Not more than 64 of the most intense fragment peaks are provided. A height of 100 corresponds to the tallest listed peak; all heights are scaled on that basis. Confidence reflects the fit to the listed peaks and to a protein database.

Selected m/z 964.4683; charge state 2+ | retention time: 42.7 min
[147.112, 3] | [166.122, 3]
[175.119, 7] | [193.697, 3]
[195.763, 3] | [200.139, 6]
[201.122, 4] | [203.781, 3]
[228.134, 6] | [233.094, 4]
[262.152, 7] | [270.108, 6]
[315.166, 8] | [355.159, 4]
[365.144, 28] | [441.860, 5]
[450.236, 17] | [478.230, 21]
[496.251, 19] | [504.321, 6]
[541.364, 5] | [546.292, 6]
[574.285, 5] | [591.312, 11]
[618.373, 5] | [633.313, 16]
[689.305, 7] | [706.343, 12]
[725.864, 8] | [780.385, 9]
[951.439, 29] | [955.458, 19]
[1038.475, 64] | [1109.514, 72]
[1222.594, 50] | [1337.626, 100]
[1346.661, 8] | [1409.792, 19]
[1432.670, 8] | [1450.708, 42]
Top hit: YSNLLDLASGNFHSFSR
Probability: 0.99
PTMs: none
Chemical formula: C86H126N24O27
Calculated monoisotopic mass: 1926.9224 Da
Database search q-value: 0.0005
Species: Arabidopsis thaliana
Neutral mass: 1926.922 Da
Order taken from the database: Y1-N3, G10-N11, S14-F15
Peak identities:
[147.112, 3] = ? | [166.122, 3] = ?
[175.119, 7] = y1 | [193.697, 3] = ?
[195.763, 3] = ? | [200.139, 6] = int(NL-28)
[201.122, 4] = ? | [203.781, 3] = ?
[228.134, 6] = int(NL) | [233.094, 4] = b2-18
[262.152, 7] = y2 | [270.108, 6] = ?
[315.166, 8] = int(SNL) | [355.159, 4] = ?
[365.144, 28] = b3 | [441.860, 5] = ?
[450.236, 17] = a4 | [478.230, 21] = b4
[496.251, 19] = y4 | [504.321, 6] = ?
[541.364, 5] = ? | [546.292, 6] = ?
[574.285, 5] = b5-17 | [591.312, 11] = b5
[618.373, 5] = ? | [633.313, 16] = y5
[689.305, 7] = b6-17 | [706.343, 12] = b6
[725.864, 8] = y13^2 | [780.385, 9] = y6
[951.439, 29] = y8 | [955.458, 19] = p-18^2
[1038.475, 64] = y9 | [1109.514, 72] = y10
[1222.594, 50] = y11 | [1337.626, 100] = y12
[1346.661, 8] = ? | [1409.792, 19] = ?
[1432.670, 8] = b13 | [1450.708, 42] = y13

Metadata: Material from Arabidopsis thaliana was analysed. Protease used: trypsin.